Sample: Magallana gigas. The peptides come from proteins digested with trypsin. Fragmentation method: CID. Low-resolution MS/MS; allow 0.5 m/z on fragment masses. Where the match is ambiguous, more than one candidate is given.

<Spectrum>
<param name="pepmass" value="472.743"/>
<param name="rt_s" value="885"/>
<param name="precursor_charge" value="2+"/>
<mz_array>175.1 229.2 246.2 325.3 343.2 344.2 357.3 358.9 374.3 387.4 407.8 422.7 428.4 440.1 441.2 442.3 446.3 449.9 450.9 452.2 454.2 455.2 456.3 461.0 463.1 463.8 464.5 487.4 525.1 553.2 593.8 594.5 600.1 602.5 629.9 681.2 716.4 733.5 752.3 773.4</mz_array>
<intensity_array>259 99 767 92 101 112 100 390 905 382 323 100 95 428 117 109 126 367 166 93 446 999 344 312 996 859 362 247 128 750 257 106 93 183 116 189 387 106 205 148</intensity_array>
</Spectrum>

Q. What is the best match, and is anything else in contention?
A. EVNDLQAR
Probability correct: 99%

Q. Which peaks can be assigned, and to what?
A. 175.1 (y1) | 246.2 (y2) | 374.3 (y3) | 487.4 (y4) | 602.5 (y5) | 716.4 (y6) | 358.9 (y6++) | 229.2 (b2) | 343.2 (b3) | 357.3 (y3-NH3) | 752.3 (b7-H2O) | 463.8 (prec-H2O++)

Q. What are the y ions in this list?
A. y1, y2, y3, y4, y5 and y6.

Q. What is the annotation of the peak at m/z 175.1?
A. The ion y1 gives the peak at m/z 175.1; it corresponds to the last residue (R), charge 1+.

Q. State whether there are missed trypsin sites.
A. No, none.